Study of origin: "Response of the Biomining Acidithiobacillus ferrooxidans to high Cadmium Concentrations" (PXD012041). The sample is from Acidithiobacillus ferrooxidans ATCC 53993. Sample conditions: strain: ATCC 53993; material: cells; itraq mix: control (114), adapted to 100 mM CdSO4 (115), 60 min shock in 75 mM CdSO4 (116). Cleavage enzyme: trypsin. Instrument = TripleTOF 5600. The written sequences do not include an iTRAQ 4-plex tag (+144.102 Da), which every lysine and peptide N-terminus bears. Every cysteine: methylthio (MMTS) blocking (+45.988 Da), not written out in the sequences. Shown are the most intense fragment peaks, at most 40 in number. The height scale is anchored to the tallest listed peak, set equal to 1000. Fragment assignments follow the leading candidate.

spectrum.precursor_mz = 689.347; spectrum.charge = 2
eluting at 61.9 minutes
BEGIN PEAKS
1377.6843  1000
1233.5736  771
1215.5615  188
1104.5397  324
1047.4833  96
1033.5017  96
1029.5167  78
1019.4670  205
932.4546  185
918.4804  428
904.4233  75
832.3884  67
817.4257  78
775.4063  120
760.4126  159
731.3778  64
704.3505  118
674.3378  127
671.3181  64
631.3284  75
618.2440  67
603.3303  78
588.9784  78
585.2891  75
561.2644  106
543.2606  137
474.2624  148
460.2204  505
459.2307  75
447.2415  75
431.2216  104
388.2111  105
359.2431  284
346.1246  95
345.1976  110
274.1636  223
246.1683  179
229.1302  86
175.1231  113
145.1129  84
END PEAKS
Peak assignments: 359.2431: y3+, 474.2624: y4+, 704.3505: y6+, 817.4257: y7+, 918.4804: y8+, 1033.5017: y9+, 1104.5397: y10+, 460.2204: b3+, 561.2644: b4+, 674.3378: b5+, 775.4063: b6+, 904.4233: b7+, 1019.4670: b8+, 229.1302: y2-NH3+, 585.2891: y5-H2O+, 543.2606: b4-H2O+, 1377.6843: precursor+
Proposed sequence: EADTLTEDIAR
Posterior probability: 0.99
Modified residues: only the fixed ones; Share of listed intensity explained: 56%; Bond coverage: 8 of 10; Species: Acidithiobacillus ferrooxidans; Precursor neutral mass: 1376.679 Da